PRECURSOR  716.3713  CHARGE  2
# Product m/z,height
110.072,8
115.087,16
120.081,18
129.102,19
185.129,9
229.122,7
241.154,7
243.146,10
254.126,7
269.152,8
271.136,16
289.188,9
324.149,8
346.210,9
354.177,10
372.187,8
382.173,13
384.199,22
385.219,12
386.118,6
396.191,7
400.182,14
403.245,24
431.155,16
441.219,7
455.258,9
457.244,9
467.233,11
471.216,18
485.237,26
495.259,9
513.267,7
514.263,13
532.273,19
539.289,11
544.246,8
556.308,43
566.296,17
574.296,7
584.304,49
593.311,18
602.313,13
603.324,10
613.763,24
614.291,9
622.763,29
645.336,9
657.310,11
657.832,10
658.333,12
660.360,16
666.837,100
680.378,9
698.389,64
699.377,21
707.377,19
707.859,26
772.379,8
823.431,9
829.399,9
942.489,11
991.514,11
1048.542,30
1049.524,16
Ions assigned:
  660.360 y6
  823.431 y7
  991.514 y9
  1048.542 y10
  384.199 b3
  441.219 b4
  772.379 b7
  829.399 b8
  942.489 b9
  593.311 b11²⁺
  657.832 b12²⁺
  229.122 y2-H2O
  385.219 y3-H2O
  584.304 b11-H2O²⁺
  707.377 p-H2O²⁺
  707.859 p-NH3²⁺
  658.333 b12²⁺ iso1
Sequences that fit:
1. (+42.01)-ANRGPAYGLSREV (confidence 99%)
Chemical formula: C61H98N20O20; Calculated mass: 1430.7266 Da; Precursor mass error: +1.0 ppm; Explained intensity: 27%; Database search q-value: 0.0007; Source protein: Transgelin-2 (TAGLN2, P37802); Residues: 2-14; Precursor neutral mass: 1430.728 Da

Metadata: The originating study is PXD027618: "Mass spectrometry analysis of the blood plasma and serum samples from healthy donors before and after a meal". Organism: Homo sapiens. Protease treatment was omitted before the peptides were measured. These spectra were measured on Q Exactive HF.